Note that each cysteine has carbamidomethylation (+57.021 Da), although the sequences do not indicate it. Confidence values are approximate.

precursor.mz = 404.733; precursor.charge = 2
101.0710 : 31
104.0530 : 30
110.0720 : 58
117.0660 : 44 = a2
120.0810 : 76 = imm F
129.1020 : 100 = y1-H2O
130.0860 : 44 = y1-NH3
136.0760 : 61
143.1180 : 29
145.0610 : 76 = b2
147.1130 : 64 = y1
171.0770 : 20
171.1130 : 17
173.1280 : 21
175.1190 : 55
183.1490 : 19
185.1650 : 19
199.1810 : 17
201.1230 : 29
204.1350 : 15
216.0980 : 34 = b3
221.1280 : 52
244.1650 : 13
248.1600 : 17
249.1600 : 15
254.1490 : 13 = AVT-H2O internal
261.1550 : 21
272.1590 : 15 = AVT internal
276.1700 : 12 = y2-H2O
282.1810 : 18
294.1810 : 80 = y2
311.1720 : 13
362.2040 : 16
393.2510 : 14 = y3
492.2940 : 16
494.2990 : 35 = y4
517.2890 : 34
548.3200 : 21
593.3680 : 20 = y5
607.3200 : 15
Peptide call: SGAVTVFK
Chance of being right: 99%
Modifications: none
Elemental formula: C37H61N9O11
Theoretical neutral mass: 807.4491 Da
Intensity explained: 48%
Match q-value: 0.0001
Protein match: eIF-2-alpha kinase activator GCN1 (NCU05803, Q7S5P0)
Protein positions: 336-343
Observed mass: 807.451 Da
Stretches of unproven order: S1-G2

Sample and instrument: The biological material was derived from Neurospora crassa. Peptides were generated by digestion with trypsin. The instrument in this experiment was Q Exactive.